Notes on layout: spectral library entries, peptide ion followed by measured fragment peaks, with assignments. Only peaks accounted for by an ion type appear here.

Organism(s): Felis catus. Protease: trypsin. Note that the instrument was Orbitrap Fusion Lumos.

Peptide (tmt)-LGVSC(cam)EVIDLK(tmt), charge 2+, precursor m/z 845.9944
• 1331.716 5 <y10-NH3>
• 1202.625 25 <b9>
• 1192.644 12 <y8>
• 1105.613 4 <y7>
• 1087.594 6 <b8>
• 974.518 11 <b7>
• 875.448 23 <b6>
• 816.537 11 <y5>
• 746.407 9 <b5>
• 718.415 5 <a5>
• 717.470 10 <y4>
• 604.386 17 <y3>
• 586.377 6 <b4>
• 499.344 27 <b3>
• 489.360 73 <y2>
• 471.349 14 <a3>
• 400.276 34 <b2>
• 377.112 3 <int(SC(cam)E)>
• 376.276 53 <y1>
• 343.254 27 <b1>
• 315.259 18 <a1>
• 230.170 100 <whole tag>
Match probability: 0.99

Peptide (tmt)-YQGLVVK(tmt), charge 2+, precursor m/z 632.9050
• 889.540 18 <b6>
• 790.468 36 <b5>
• 744.521 22 <y5>
• 691.402 20 <b4>
• 574.411 21 <y3>
• 521.294 27 <b2>
• 376.277 61 <y1>
• 230.170 100 <whole tag>
• 136.076 25 <Imm-Y>
Match probability: 0.85

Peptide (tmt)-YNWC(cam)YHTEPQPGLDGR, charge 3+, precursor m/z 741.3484
• 1069.527 49 <y10>
• 1016.450 54 <b5>
• 968.478 18 <y9>
• 853.384 44 <b4>
• 839.438 100 <y8>
• 693.356 19 <b3>
• 692.304 20 <b8++>
• 665.358 16 <a3>
• 618.775 16 <b7-H2O++>
• 614.325 50 <y6>
• 232.140 34 <y2>
• 230.170 82 <whole tag>
• 175.119 47 <y1>
• 136.076 21 <Imm-Y>
• 133.043 21 <Imm-C(cam)>
• 110.071 62 <Imm-H>
Match probability: 0.99